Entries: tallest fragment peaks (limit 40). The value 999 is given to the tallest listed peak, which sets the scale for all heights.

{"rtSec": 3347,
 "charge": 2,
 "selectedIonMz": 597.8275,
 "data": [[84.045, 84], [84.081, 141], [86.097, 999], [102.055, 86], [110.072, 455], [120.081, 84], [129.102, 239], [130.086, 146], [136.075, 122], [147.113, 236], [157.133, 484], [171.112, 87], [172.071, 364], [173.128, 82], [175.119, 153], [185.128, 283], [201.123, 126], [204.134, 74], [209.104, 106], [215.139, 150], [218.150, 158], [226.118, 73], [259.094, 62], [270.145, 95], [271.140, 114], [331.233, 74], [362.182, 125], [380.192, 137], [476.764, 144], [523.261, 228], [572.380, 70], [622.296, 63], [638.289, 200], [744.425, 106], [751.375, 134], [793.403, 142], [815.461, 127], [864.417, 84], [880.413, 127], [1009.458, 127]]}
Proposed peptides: {"ELHAGDIGALAK": 0.50, "ELHAGDIGAIAK": 0.50}
What each peak is, taking the likeliest candidate: 84.045 immonium E-H2O | 84.081 immonium K-NH3 | 86.097 immonium L/I | 102.055 a1 | 110.072 immonium H | 129.102 y1-H2O | 130.086 y1-NH3 | 147.113 y1 | 157.133 internal AL-CO | 171.112 internal IG | 185.128 internal AL | 201.123 y2-NH3 | 209.104 internal HA | 215.139 a2 | 218.150 y2 | 331.233 y3 | 362.182 b3-H2O | 380.192 b3 | 476.764 y10(2+) | 572.380 y6 | 744.425 y8 | 815.461 y9 | 864.417 b9

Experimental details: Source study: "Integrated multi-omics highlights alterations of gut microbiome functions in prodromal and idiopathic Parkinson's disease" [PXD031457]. Conditions of this sample: organism: human gut metagenome; material: feces. Enzymatic digestion was performed using trypsin. Data were collected on Q Exactive HF.